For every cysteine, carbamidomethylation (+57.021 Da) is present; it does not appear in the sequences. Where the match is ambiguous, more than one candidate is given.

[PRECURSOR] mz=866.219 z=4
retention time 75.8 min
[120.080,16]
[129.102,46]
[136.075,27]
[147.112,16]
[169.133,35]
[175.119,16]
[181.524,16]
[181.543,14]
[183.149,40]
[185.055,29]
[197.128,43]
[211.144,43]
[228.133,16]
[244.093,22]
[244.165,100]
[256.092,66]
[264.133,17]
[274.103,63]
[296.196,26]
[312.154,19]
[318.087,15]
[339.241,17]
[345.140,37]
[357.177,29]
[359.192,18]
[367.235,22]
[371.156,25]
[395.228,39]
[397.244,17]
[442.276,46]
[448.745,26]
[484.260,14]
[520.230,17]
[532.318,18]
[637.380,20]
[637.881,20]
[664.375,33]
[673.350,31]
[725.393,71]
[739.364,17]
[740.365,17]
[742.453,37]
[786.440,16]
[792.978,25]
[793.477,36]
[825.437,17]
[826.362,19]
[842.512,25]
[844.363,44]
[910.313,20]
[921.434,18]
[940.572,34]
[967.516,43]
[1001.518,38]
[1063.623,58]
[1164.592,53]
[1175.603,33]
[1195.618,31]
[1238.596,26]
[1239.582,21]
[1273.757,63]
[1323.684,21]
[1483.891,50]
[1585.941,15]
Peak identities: y1+ +R at 175.119; y4+ +PGL at 442.276; y7+ +PGE at 725.393; y10+ +PLK at 1063.623; y10++ at 532.318; y12+ +PL at 1273.757; y12++ at 637.380; y14+ +PL at 1483.891; y14++ at 742.453; y15++ +T at 792.978; y16++ +V at 842.512; y18++ +PV at 940.572; b3+ +DSA at 274.103; b4+ +A at 345.140; b8+ at 739.364; b2-H2O+ at 185.055; b3-H2O+ at 256.092; int PVV at 296.196; int DPV at 312.154; int PLK at 339.241; int SLSA at 359.192; int PASD at 371.156; int PSPI at 395.228; int PVVT at 397.244; y12++ iso1 at 637.881; y15++ iso1 at 793.477
Best candidate: DSAAPSPIPASDSLSADPVVTPLPLPLKPGEPGLR (probable, 90%)
Modifications: none; Elemental formula: C155H253N39O50; Theoretical neutral mass: 3460.8454 Da; Share of listed intensity explained: 45%; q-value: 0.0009; Protein: FK506-binding protein 15 (Fkbp15, Q6P9Q6); Taxon: Mus musculus; Observed mass: 3460.847 Da

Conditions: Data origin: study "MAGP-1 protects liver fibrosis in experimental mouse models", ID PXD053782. The sample material stems from Mus musculus. Sample conditions: material: liver extracellular matrix scaffold; genotype: wild type (Mfap2+/+ littermate); treatment: carbon tetrachloride (CCl4) injection; time: 8 weeks of CCl4; extract: decellularized insoluble matrix, in-solution digest. Proteolytic enzyme: trypsin. Setup: LTQ Orbitrap Elite, HCD.